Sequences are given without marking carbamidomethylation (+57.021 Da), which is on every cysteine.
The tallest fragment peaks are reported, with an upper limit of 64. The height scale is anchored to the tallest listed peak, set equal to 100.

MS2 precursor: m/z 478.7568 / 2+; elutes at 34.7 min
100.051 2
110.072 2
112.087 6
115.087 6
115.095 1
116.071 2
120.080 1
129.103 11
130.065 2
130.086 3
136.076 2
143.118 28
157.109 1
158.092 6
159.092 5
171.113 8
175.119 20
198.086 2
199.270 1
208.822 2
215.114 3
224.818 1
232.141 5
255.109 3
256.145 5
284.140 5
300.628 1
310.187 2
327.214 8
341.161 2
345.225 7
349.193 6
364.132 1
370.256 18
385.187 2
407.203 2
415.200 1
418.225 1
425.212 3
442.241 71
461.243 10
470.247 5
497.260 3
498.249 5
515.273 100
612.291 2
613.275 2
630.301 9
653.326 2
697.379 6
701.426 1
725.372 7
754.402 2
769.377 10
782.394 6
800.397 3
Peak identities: 175.119 = y1 +R, 232.141 = y2 +G, 418.225 = y3 +W, 515.273 = y4 +P, 630.301 = y5 +D, 171.113 = b2 +GL, 327.214 = b3 +R, 442.241 = b4 +D, 725.372 = b6 +PW, 782.394 = b7 +G, 157.109 = y1-H2O, 158.092 = y1-NH3, 215.114 = y2-NH3, 497.260 = y4-H2O, 498.249 = y4-NH3, 612.291 = y5-H2O, 613.275 = y5-NH3, 769.377 = y6-NH3, 385.187 = y6-NH3^2, 310.187 = b3-NH3, 425.212 = b4-NH3, 143.118 = a2, 697.379 = a6, 754.402 = a7, 470.247 = precursor-NH3^2, 256.145 = internal PW-CO, 284.140 = internal PW, 341.161 = internal PWG, 112.087 = immonium R-NH3, 159.092 = immonium W
Sequence: GLRDPWGR (secure)
PTMs: none | Calculated mass: 955.4988 Da | Precursor error: +0.3 ppm | Bond coverage: 6 of 7 | Protein match: NADH dehydrogenase [ubiquinone] 1 beta subcomplex subunit 3 (NDUFB3, O43676) | Position in protein: 40-47 | Measured neutral mass: 955.499 Da

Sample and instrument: organism=Homo sapiens. Biopsies homogenised in RIPA with inhibitors; pools of five per outcome separated by SDS-PAGE, lanes cut into horizontal slices, in-gel reduction, alkylation and trypsin digestion; nano-UHPLC-MS/MS on Q Exactive HF, label-free. Conditions of this sample: run type: fraction series; material: kidney cortex biopsy, pooled; fraction: gel slice 23. Digested with trypsin. Data acquired on Q Exactive HF.